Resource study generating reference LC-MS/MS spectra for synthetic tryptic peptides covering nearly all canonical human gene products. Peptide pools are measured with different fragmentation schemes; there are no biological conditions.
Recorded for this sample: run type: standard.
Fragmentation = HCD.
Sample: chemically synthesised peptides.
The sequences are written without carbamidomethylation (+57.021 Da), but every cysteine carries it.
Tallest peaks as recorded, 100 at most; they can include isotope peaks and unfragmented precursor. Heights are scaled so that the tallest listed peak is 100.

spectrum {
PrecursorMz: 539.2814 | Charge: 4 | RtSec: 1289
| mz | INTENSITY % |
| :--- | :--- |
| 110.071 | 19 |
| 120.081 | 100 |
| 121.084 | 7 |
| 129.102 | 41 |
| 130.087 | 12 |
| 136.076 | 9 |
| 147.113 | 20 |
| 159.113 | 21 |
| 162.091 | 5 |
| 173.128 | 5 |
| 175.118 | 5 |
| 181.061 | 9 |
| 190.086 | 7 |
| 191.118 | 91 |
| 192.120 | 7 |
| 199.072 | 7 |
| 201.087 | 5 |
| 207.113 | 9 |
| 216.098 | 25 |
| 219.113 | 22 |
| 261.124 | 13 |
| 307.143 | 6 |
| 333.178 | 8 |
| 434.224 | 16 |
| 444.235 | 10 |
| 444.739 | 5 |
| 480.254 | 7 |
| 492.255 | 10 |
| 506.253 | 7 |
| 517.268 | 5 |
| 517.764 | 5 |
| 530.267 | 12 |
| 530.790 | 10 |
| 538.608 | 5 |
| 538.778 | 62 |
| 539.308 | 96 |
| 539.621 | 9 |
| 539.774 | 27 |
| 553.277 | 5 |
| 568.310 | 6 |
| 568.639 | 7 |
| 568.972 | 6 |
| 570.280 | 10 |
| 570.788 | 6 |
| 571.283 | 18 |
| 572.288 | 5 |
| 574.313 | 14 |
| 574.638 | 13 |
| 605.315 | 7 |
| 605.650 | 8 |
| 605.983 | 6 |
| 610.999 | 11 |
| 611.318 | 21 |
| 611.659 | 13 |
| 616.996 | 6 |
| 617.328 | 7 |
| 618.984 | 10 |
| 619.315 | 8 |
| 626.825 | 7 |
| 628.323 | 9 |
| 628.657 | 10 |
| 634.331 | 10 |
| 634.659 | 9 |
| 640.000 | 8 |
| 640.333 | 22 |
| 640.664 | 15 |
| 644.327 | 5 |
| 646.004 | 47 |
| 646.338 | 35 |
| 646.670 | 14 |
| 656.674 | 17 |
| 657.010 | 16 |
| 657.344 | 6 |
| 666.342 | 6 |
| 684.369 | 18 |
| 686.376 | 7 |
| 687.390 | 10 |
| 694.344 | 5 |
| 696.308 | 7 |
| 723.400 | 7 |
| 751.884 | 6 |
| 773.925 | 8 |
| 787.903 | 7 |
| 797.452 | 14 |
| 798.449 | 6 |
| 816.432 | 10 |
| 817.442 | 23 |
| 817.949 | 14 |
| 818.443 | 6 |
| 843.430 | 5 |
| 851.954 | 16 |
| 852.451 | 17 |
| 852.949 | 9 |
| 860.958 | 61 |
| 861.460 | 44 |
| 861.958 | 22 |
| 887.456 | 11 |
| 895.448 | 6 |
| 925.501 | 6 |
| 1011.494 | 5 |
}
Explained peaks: y1+ +K (147.113); y3+ +GE (333.178); y4+ +T (434.224); y5+ +H (571.283); y6+ +I (684.369); y7+ +I (797.452); y8+ +Q (925.501); y12++ (723.400); y13++ +T (773.925); y14++ +S (817.442); y15+++ +S (574.313); y16+++ +Q (616.996); y17+++ +S (646.004); b2+ +AF (219.113); b15++ (860.958); y1-H2O+ (129.102); y1-NH3+ (130.087); y5-H2O+ (553.277); a2+ (191.118); internal-SQ (216.098); imm H (110.071); imm F (120.081); imm F M+1 (121.084); a2+ M+1 (192.120); y5+ M+1 (572.288); y16+++ M+1 (617.328); y17+++ M+1 (646.338); y17+++ M+2 (646.670); y7+ M+1 (798.449); y14++ M+1 (817.949); y14++ M+2 (818.443); b15++ M+1 (861.460); b15++ M+2 (861.958)
Sequences that fit: {"AFSQSSTLRNHQIIHTGEK": 0.99}
Share of listed intensity explained: 49% | Measured neutral mass: 2153.096 Da | Order taken from the database: A1-F2, L8-H11, G17-E18